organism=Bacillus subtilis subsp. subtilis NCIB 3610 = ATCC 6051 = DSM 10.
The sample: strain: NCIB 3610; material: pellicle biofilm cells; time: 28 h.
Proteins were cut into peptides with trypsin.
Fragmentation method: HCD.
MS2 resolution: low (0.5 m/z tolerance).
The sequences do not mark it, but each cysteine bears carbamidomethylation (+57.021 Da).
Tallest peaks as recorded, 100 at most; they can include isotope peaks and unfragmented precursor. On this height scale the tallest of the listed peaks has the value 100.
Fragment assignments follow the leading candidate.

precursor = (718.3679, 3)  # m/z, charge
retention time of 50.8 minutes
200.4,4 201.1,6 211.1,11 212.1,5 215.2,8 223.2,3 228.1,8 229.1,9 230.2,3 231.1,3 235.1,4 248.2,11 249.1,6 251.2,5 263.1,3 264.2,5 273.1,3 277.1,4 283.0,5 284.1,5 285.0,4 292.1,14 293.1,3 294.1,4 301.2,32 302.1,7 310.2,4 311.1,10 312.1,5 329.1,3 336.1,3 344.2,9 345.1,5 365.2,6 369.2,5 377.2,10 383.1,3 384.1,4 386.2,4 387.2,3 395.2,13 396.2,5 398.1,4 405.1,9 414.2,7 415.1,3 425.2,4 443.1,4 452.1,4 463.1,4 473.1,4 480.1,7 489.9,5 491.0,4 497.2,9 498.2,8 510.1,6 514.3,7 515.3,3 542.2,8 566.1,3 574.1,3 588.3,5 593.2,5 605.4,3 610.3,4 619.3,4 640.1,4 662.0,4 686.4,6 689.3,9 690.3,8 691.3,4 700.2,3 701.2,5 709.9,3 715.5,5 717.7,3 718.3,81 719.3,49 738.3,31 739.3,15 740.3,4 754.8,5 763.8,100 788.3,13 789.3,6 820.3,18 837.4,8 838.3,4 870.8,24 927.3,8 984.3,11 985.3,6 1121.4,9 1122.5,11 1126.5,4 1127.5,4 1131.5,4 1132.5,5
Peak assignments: 248.2 [y2], 395.2 [y3], 510.1 [y4], 738.3 [y6], 837.4 [y7], 1121.4 [y9], 763.8 [y13²⁺], 301.2 [b3], 414.2 [b4], 377.2 [y3-H2O], 497.2 [b5-H2O], 273.1 [a3], 820.3 [y7-NH3 or y14²⁺], 870.8 [y15²⁺ or b16-H2O²⁺], 984.3 [y8 or y17²⁺], 739.3 [y6 13C], 838.3 [y7 13C]
Leading candidate: DANLTIPGHLHFVPMDFTK, probability 99%
Modified residues: none
Matched intensity: 36%
Bonds covered: 9 of 18
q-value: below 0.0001
Protein match: Putative S-adenosyl-L-methionine-dependent methyltransferase YktD (yktD, Q45500)
Position in protein: 148-166
Organism: Bacillus subtilis
Order not shown by the fragments: D1-N3, T5-I6, P7-L10, H11-F12, P14-M15, T18-K19